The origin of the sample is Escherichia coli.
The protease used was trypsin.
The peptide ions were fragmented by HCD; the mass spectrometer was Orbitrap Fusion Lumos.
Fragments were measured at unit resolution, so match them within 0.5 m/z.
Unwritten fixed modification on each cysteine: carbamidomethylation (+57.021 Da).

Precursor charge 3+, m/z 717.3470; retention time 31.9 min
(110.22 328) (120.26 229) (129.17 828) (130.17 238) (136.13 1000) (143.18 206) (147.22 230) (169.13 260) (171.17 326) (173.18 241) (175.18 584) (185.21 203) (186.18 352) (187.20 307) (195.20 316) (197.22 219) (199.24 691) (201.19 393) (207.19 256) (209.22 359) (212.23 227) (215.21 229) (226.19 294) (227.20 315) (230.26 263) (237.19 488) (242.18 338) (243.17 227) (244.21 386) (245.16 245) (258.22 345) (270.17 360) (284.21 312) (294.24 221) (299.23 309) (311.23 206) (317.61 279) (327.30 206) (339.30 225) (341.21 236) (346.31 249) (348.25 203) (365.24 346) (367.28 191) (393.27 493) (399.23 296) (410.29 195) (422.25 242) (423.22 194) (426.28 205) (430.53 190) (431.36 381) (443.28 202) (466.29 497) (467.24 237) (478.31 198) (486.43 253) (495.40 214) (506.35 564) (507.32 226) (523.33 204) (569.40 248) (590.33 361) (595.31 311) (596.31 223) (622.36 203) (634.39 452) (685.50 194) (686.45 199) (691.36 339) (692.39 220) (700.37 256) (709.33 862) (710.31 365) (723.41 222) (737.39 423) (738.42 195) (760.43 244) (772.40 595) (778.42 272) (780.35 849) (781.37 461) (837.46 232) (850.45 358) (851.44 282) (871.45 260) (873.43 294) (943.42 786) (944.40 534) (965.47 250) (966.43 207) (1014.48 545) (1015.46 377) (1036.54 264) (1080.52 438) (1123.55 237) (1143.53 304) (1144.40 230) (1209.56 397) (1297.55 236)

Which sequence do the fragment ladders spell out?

The neutral mass is 2149.019 Da for the 3+ precursor at m/z 717.3470.

y ions in order from the C-terminus, measured from water plus a proton (19.018):
y1 175.18: +156.16 = R
y? 365.24: +190.06 = an open gap
y? 466.29: +101.05 = T
y? 595.31: +129.02 = E
y? 709.33: +114.02 = N
y? 780.35: +71.02 = A
y? 943.42: +163.07 = Y
y? 1014.48: +71.06 = A
y? 1143.53: +129.05 = E
The last y ion falls 1006.50 short of MH+, which corresponds to an open gap

Stepping through the b ions from the N-terminus, beginning from a proton (1.007):
b2 237.19: +236.18 = possibly H + V (order not shown)
b3 294.24: +57.05 = G
b4 393.27: +99.03 = V
b5 506.35: +113.08 = L/I
b6 634.39: +128.04 = K/Q
b7 691.36: +56.97 = G

Given the precursor mass, the b ion at 691.36 and the y ion at 1143.53 break bonds that are 316.14 apart: possibly C(+57.02) + R (order not shown)

Sequence with mass gaps: [236.18]GVL(K/Q)G[316.14]EAYANET[190.06]R. Any L could be I.

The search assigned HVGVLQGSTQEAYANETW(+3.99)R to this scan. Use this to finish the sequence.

- HV: calculated 236.127, observed 236.18
- STQ: calculated 316.138, observed 316.14
- W(+3.99): calculated 190.074, observed 190.06
Its calculated mass is 2149.019 Da, and the precursor gives 2149.019.

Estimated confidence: fairly confident
Labelled peaks: {"110.22": "imm. H", "136.13": "imm. Y", "175.18": "y(1)", "197.22": "b(4)^2", "209.22": "a(2)", "237.19": "b(2)", "294.24": "b(3)", "346.31": "b(7)^2", "365.24": "y(2)", "393.27": "b(4)", "466.29": "y(3)", "478.31": "a(5)", "495.40": "b(10)-H2O^2", "506.35": "b(5)", "507.32": "b(5)+i", "595.31": "y(4)", "634.39": "b(6)", "691.36": "b(7)", "709.33": "y(5)", "710.31": "y(5)+i", "760.43": "b(8)-H2O", "778.42": "b(8) or b(15)^2", "780.35": "y(6)", "781.37": "y(6)+i", "943.42": "y(7)", "944.40": "y(7)+i", "1014.48": "y(8)", "1015.46": "y(8)+i", "1143.53": "y(9)", "1144.40": "y(9)+i"}